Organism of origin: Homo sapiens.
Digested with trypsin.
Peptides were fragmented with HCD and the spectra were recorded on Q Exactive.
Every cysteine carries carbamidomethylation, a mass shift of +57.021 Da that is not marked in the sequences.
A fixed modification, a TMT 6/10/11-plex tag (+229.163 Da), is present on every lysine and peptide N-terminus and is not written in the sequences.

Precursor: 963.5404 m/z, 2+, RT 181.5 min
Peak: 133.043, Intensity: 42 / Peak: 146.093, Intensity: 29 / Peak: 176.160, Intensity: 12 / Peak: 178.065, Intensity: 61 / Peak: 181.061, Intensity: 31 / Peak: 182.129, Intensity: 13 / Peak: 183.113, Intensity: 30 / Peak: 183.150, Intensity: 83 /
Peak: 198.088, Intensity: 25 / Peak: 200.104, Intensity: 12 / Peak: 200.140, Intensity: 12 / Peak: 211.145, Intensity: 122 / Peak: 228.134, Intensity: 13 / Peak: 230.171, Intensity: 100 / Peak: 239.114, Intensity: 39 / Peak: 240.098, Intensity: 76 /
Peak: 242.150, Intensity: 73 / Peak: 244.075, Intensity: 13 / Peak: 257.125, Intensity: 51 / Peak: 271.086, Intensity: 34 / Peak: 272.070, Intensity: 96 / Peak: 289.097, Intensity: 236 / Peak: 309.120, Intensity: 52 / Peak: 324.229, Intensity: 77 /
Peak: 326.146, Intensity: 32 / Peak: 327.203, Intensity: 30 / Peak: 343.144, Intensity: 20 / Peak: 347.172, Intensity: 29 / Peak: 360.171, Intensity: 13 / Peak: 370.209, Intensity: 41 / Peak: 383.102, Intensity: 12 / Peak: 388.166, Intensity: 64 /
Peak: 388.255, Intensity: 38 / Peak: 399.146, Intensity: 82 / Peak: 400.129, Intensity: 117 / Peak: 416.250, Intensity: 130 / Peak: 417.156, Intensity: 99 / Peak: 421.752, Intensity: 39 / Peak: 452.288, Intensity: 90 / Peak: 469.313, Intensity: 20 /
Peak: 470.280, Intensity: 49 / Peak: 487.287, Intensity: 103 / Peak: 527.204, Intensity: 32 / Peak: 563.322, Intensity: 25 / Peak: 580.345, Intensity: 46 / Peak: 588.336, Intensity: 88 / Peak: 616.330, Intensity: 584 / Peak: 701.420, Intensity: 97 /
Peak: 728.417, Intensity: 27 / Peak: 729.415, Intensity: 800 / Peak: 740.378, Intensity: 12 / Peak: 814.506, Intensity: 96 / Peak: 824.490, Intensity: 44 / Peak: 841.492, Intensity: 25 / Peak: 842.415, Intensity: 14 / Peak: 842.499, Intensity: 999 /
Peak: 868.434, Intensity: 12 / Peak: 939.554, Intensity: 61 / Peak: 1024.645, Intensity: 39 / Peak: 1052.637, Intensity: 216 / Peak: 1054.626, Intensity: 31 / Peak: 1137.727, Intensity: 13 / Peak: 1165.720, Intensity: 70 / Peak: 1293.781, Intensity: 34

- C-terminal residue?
  Residue: valine (V).

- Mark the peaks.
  [(133.043, "imm C(cam)"), (183.150, "internal-LP-CO"), (200.140, "internal-QV-CO"), (211.145, "internal-LP"), (228.134, "internal-QV"), (230.171, "intact tag"), (242.150, "internal-LQ"), (257.125, "internal-QQ"), (289.097, "internal-QC"), (324.229, "internal-LLP"), (327.203, "y3-H2O"), (370.209, "internal-LQQ"), (388.166, "internal-CQV"), (388.255, "a1"), (416.250, "b1"), (417.156, "internal-QQC"), (452.288, "internal-PLLQ"), (487.287, "b2"), (580.345, "internal-PLLQQ"), (588.336, "a3"), (616.330, "b3"), (701.420, "a4"), (729.415, "b4"), (740.378, "internal-PLLQQC"), (814.506, "a5"), (824.490, "b5-H2O"), (842.499, "b5"), (939.554, "b6"), (1024.645, "a7"), (1052.637, "b7"), (1137.727, "a8"), (1165.720, "b8"), (1293.781, "b9")]

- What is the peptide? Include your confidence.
  WAELLPLLQQCQVV
Estimated confidence: 99%

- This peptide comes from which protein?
  Ribonuclease inhibitor (RNH1, P13489), residues 20 to 33.